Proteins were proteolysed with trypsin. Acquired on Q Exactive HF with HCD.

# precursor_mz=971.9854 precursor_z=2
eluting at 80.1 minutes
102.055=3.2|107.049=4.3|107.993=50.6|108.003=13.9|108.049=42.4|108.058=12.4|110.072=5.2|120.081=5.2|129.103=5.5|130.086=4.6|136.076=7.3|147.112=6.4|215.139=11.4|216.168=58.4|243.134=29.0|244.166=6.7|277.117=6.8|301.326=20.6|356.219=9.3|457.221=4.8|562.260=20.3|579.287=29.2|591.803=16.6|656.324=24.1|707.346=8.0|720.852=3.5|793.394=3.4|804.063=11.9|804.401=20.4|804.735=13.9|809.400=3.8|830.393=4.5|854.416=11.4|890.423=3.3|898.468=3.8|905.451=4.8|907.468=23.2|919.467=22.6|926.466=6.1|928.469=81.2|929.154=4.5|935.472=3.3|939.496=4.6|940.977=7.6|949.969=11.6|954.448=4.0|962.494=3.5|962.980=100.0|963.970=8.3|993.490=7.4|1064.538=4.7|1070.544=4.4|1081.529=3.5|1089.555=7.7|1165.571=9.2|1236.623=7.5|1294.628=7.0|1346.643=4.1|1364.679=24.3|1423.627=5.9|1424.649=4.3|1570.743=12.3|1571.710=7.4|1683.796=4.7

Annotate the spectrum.
579.29 y5, 707.35 y6, 854.42 y7, 591.80 y10^2, 656.32 y11^2, 720.85 y12^2, 907.47 y15^2, 243.13 b2, 356.22 b3, 1089.56 b9, 1236.62 b10, 1364.68 b11, 919.47 b15^2, 562.26 y5-NH3, 993.49 y8-NH3, 1165.57 y10-NH3, 1294.63 y11-NH3, 1570.74 y13-NH3, 1683.80 y14-NH3, 898.47 y15-H2O^2, 102.06 a1, 215.14 a2, 962.98 p-H2O^2, 277.12 int. FE, 120.08 F immonium, 136.08 Y immonium

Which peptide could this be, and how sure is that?
ELIFEETARFQPGYRS
Probability: 99%

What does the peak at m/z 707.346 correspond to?
m/z 707.346 = y6; the last 6 residues (QPGYRS), charge 1+.

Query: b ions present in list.
b2, b3, b9, b10, b11 and b15.

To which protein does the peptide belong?
Mitogen-activated protein kinase 1 (Mapk1, P63085), residues 343 to 358.

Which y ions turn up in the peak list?
y5, y6, y7, y10, y11, y12 and y15.